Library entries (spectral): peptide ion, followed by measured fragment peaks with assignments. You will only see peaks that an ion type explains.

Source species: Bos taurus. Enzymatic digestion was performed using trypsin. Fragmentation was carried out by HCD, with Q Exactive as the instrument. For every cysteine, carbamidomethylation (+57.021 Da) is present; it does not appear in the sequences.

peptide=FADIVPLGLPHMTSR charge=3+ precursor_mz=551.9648
175.120:0.10 y1
191.118:0.40 a2
219.113:0.19 b2
268.165:0.31 int PLG
300.153:0.11 int ADI
316.153:0.14 y5++
334.140:0.38 b3
364.676:0.09 y6++
381.247:0.18 int PLGL
449.726:0.07 y8++
506.274:0.10 y9++
554.802:0.60 y10++
604.335:0.14 y11++
728.351:1.00 y6
898.447:0.36 y8
1011.544:0.14 y9
1108.601:0.40 y10
Certainty: 99%

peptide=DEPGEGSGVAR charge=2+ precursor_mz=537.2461
158.092:0.07 y1-NH3
175.119:0.18 y1
217.082:0.16 a2
245.077:0.06 b2
284.122:0.05 int EPG
406.209:0.07 y9-H2O++
415.212:1.00 y9++
546.299:0.17 y6
675.345:0.07 y7
732.366:0.26 y8
829.425:0.38 y9
Certainty: 99%